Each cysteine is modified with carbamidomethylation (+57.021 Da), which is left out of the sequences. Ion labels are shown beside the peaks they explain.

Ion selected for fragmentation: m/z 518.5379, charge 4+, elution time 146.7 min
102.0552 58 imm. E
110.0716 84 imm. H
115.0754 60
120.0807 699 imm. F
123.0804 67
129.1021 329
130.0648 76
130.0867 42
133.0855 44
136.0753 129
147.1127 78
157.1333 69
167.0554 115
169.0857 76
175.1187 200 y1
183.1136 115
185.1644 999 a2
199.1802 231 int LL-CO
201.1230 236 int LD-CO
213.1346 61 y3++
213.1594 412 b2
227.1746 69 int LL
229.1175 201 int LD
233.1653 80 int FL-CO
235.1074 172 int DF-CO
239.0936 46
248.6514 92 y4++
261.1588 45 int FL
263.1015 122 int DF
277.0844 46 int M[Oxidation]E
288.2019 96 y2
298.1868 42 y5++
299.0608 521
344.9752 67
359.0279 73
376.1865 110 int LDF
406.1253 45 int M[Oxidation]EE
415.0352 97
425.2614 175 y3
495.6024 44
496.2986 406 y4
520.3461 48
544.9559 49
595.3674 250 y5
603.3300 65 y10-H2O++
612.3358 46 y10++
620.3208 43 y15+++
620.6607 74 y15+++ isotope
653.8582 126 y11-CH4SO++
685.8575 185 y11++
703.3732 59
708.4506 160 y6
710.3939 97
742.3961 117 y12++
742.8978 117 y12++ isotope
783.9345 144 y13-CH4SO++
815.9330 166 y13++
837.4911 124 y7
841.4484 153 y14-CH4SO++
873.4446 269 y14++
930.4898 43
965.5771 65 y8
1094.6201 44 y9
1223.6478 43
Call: VLLDFLM[Oxidation]EEKELVAHLR
Estimated confidence: near certain, 99%
PTMs: oxidation on M7 | Formula: C94H155N23O27S | Theoretical neutral mass: 2070.1183 Da | Mass error: +2.0 ppm | Share of listed intensity explained: 74% | Source protein: Gamma-tubulin complex component 2 (TUBGCP2, Q9BSJ2) | Species: Homo sapiens | Stretches of unproven order: V1-L2

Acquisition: Species of origin: Homo sapiens. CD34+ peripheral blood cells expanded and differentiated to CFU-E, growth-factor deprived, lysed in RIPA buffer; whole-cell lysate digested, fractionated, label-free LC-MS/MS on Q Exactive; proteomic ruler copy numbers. Sample conditions: strain: primary erythroid progenitor (CFU-E) cells; material: whole cell lysate; clinical group: healthy donor; treatment: unstimulated, growth factor deprived; method: label-free LC-MS/MS, Q Exactive. The proteins were cleaved with trypsin. MS2 fragmentation method: HCD.